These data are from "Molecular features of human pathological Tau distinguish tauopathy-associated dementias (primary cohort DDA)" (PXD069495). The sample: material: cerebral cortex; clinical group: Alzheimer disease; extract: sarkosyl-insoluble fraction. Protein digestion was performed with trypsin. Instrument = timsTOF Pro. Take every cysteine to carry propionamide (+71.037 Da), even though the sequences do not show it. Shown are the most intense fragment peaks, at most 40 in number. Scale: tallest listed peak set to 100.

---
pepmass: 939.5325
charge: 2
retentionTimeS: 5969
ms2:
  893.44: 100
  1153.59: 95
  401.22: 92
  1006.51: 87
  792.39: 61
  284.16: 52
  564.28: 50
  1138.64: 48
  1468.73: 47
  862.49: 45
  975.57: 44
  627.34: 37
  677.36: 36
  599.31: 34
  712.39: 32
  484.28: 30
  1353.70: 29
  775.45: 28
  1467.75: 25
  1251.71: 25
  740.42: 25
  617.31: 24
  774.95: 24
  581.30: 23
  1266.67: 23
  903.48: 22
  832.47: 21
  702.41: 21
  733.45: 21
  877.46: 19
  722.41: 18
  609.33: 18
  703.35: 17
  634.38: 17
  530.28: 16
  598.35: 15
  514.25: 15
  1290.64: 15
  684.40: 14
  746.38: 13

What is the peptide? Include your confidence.
LTDPSLLYLEVSTLVSK
Certainty: 0.99

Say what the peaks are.
* 514.25 = b5
* 609.33 = b6-H2O
* 627.34 = b6
* 634.38 = y6
* 722.41 = b7-H2O
* 733.45 = y7
* 740.42 = b7
* 774.95 = y14++
* 775.45 = y14++ 13C
* 832.47 = y15++
* 862.49 = y8
* 903.48 = b8
* 975.57 = y9
* 1138.64 = y10
* 1251.71 = y11

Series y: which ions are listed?
y6, y7, y8, y9, y10, y11, y14 and y15.